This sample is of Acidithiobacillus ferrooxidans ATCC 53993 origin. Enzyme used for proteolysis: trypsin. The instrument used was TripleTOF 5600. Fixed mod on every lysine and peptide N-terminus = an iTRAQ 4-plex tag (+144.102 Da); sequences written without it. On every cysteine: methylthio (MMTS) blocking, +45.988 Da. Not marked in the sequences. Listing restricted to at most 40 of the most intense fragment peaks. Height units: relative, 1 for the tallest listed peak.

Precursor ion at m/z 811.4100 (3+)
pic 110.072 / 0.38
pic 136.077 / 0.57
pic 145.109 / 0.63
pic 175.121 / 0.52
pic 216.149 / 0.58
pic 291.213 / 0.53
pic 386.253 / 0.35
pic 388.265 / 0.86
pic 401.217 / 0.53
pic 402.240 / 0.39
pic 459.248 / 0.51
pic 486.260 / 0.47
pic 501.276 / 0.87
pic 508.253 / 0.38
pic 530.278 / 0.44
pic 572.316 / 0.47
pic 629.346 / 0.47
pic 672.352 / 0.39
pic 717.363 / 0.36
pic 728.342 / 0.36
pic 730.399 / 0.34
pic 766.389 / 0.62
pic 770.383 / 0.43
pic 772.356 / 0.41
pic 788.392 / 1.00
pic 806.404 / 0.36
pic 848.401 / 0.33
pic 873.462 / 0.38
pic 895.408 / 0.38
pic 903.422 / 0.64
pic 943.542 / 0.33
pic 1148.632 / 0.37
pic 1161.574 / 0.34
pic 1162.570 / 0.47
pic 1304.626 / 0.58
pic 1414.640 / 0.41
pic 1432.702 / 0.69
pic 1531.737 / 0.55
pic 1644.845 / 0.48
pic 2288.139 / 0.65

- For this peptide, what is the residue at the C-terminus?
  R = arginine.

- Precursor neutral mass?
  Mass (neutral) 2431.208 Da, computed as (m/z − 1.00728) × 3.

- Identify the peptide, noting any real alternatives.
  AIGDATDIVQKEMYTFADR (0.99)

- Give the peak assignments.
  175.12,y1 +R
508.25,y4 +FAD
772.36,y6 +YT
1304.63,y9 +KEM
1432.70,y10 +Q
766.39,y11^2 +V
1644.85,y12 +I
216.15,b1 +A
386.25,b3 +IG
501.28,b4 +D
572.32,b5 +A
788.39,b7 +TD
770.38,b7-H2O
136.08,Y immonium
145.11,whole tag

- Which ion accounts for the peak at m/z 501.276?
  It is b4 at m/z 501.276: the first 4 residues (AIGD), charge 1+.